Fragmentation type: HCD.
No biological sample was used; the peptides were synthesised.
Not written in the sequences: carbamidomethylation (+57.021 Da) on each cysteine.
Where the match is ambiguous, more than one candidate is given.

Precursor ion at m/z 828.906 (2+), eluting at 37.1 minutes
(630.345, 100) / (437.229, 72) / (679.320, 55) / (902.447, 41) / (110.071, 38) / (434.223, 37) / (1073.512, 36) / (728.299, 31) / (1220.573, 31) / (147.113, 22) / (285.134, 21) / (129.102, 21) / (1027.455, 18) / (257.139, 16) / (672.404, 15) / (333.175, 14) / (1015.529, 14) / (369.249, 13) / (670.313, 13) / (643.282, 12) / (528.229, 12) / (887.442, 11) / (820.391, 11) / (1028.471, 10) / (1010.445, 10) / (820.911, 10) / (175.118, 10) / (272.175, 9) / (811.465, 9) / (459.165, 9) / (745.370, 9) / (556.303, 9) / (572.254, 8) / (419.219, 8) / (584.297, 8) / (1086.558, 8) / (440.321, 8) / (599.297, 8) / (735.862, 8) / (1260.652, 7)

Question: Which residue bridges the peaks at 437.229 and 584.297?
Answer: The spacing of 147.068 matches phenylalanine (F), whose residue mass is 147.068.

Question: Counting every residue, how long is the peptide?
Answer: Its length is 15 residues.

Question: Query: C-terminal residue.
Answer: Lysine, K.

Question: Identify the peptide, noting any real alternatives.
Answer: WLHFGEAADPVTGEK (99%)

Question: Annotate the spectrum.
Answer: imm(H) 110.071 | y1-H2O 129.102 | y1 147.113 | internal HF-CO 257.139 | a2 272.175 | internal HF 285.134 | y3 333.175 | b3-H2O 419.219 | y4 434.223 | b3 437.229 | a4 556.303 | b4 584.297 | y6 630.345 | y13-H2O^2+ 670.313 | y13^2+ 679.320 | y14^2+ 735.862 | y7 745.370 | prec-NH3^2+ 820.391 | y9 887.442 | b9 1027.455 | y11 1073.512 | y12 1220.573
Likely also present: SPCNLAIPSEVDVEK/2 at m/z 829.41, with b4 459.165 | b6 643.282 | y8 902.447 | y9 1015.529 | y10 1086.558